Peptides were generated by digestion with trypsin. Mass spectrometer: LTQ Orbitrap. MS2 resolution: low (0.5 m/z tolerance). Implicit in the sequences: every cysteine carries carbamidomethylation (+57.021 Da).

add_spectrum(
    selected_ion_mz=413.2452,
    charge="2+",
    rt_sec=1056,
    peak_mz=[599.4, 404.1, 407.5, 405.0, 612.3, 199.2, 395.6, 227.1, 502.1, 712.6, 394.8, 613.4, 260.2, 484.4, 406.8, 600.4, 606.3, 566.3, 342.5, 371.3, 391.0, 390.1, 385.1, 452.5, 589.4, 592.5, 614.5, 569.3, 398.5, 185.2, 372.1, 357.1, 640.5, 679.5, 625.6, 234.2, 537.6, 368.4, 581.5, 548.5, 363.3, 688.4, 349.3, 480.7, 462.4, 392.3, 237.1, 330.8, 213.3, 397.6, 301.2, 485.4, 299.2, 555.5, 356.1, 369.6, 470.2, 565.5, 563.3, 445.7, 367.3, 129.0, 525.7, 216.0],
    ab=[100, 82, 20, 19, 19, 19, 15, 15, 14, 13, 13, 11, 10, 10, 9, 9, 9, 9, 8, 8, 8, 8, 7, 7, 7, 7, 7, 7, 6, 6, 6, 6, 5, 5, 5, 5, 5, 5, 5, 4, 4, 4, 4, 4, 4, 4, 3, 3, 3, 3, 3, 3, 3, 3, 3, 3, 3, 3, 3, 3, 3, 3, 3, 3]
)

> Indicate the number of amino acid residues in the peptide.
Number of residues: 7.

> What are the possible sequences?
LLDIHSK [fairly confident, 90%]

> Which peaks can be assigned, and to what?
| m/z | ion |
|---|---|
| 234.2 | y2 |
| 371.3 | y3 |
| 484.4 | y4 |
| 599.4 | y5 |
| 712.6 | y6 |
| 227.1 | b2 |
| 342.5 | b3 |
| 592.5 | b5 |
| 679.5 | b6 |
| 581.5 | y5-H2O |
| 199.2 | a2 |
| 404.1 | parent-H2O^2 |
| 485.4 | y4+i |
| 600.4 | y5+i |

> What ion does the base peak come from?
That's y5 at m/z 599.4, in other words the last 5 residues (DIHSK), charge 1+.

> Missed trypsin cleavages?
No missed sites.